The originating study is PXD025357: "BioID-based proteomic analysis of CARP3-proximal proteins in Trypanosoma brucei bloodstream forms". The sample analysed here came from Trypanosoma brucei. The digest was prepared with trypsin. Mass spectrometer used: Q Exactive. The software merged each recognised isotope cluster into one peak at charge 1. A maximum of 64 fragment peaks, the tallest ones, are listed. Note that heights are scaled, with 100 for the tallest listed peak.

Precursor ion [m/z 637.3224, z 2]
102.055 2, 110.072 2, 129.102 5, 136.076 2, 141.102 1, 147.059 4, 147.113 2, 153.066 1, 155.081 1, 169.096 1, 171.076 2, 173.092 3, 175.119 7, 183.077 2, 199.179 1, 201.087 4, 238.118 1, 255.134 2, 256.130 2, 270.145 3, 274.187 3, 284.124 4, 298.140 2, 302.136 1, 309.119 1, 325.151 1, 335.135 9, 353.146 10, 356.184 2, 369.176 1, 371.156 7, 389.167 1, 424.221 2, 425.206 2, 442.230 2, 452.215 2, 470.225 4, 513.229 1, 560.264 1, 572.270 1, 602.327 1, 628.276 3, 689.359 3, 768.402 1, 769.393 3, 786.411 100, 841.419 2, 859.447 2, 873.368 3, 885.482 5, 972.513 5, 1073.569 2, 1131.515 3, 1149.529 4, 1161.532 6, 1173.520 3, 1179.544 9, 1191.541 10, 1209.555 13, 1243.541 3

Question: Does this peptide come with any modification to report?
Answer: No.

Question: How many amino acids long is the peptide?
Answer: 12 amino acid residues.

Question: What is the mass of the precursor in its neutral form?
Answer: First m/z − 1.00728, then × 2: 1272.630 Da.

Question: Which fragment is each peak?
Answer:
| m/z | ion |
|---|---|
| 786.411 | y7 |
| 371.156 | b4-H2O |
| 175.119 | y1 |
| 972.513 | y9 |
| 885.482 | y8 |
| 201.087 | b2 |
| 284.124 | b3-H2O |
| 470.225 | b5-H2O |
| 689.359 | y6 |
| 274.187 | y2 |
| 173.092 | a2 |
| 769.393 | y7-NH3 |
| 183.077 | b2-H2O |
| 256.130 | int PSA |
| 102.055 | a1 |
| 1073.569 | y10 |
| 768.402 | y7-H2O |
| 302.136 | b3 |
| 513.229 | int PSAQE |
| 238.118 | int PSA-H2O |
| 602.327 | y5 |
| 389.167 | b4 |

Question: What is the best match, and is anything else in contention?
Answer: EATSVPSAQEVR (99%)

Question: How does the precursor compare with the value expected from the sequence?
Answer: Theory gives m/z 637.3228; the error is then -0.6 ppm.

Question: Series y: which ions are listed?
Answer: y1, y2, y5, y6, y7, y8, y9 and y10.